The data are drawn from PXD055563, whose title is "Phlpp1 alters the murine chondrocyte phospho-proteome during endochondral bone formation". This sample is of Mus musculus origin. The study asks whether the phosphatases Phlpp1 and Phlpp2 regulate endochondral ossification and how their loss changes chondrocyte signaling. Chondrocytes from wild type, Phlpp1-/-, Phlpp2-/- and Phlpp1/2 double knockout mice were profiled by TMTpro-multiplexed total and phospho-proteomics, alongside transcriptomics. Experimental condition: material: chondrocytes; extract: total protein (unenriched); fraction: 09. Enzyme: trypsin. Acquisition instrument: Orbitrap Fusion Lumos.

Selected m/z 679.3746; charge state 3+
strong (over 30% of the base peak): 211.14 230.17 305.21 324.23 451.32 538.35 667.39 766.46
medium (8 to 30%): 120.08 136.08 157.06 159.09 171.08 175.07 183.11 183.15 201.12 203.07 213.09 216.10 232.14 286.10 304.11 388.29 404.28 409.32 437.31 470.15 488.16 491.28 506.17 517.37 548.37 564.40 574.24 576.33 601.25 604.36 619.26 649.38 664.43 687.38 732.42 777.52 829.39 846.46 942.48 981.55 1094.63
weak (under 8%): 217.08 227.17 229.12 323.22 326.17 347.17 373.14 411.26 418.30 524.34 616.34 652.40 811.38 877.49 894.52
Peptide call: SDTSDIPLLLSQVESK(+304.21)
Assignment confidence: confident, 99%
Mods: a TMTpro tag on K16
Chemical formula: C82[13C]7H151N19[15N]2O32
Calculated monoisotopic mass: 2035.1010 Da
Explained intensity: 70%
Bond coverage: 12 of 15
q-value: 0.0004
Source protein: Protein FAM98B (Fam98b, Q80VD1)
Position in protein: 162-177
Protein's organism: Mus musculus
Measured neutral mass: 2035.102 Da
Peak assignments: 451.32 is y1; 538.35 is y2; 667.39 is y3; 766.46 is y4; 894.52 is y5; 981.55 is y6; 491.28 is y6²⁺; 1094.63 is y7; 604.36 is y8²⁺; 203.07 is b2; 304.11 is b3; 506.17 is b5; 619.26 is b6; 829.39 is b8; 942.48 is b9; 649.38 is y3-H2O; 877.49 is y5-NH3; 286.10 is b3-H2O; 373.14 is b4-H2O; 488.16 is b5-H2O; 601.25 is b6-H2O; 811.38 is b8-H2O; 175.07 is a2; 183.11 is LS-H2O internal; 183.15 is IP-CO internal; 201.12 is LS internal; 211.14 is IP internal; 216.10 is SQ internal; 217.08 is DT internal; 227.17 is LL internal; 229.12 is DI internal; 324.23 is IPL internal; 326.17 is DIP internal; 437.31 is IPLL internal; 524.34 is PLLLS internal; 652.40 is PLLLSQ internal; 305.21 is tag ion